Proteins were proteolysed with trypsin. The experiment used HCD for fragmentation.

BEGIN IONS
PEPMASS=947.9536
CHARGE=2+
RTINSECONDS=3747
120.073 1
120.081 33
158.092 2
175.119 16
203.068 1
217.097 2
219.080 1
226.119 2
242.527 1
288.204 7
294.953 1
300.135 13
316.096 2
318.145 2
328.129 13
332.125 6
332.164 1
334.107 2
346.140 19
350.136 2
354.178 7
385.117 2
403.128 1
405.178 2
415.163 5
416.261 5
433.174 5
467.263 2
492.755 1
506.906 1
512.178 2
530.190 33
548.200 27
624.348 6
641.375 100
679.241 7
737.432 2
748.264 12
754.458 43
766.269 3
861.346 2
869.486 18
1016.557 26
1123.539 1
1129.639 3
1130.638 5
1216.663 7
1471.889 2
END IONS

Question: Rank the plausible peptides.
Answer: [Gln->pyro-Glu]-QSFSDMSIFDLPQQIR
Conf.: 99%

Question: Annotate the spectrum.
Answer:
120.081  F immonium
158.092  y1-NH3
175.119  y1
203.068  int SD
219.080  int MS
226.119  int PQ
288.204  y2
316.096  int SDM-H2O
318.145  a3
328.129  b3-H2O
332.125  int FSD-H2O
332.164  int MSI
334.107  int SDM
346.140  b3
350.136  int FSD
354.178  int PQQ
405.178  a4
415.163  b4-H2O
416.261  y3
433.174  b4
467.263  int LPQQ
530.190  b5-H2O
548.200  b5
624.348  y5-NH3
641.375  y5
679.241  b6
737.432  y6-NH3
748.264  b7-H2O
754.458  y6
766.269  b7
861.346  b8-H2O
869.486  y7
1016.557  y8
1129.639  y9
1216.663  y10

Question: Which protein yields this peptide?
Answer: Zinc finger protein 223 (ZNF223, Q9UK11), residues 155 to 170.

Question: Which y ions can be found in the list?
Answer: y1, y2, y3, y5, y6, y7, y8, y9 and y10.

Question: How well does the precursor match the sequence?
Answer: The computed m/z is 947.9538; the error is therefore -0.2 ppm.

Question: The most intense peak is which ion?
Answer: m/z 641.375 is labelled y5, which refers to the last 5 residues (PQQIR), charge 1+.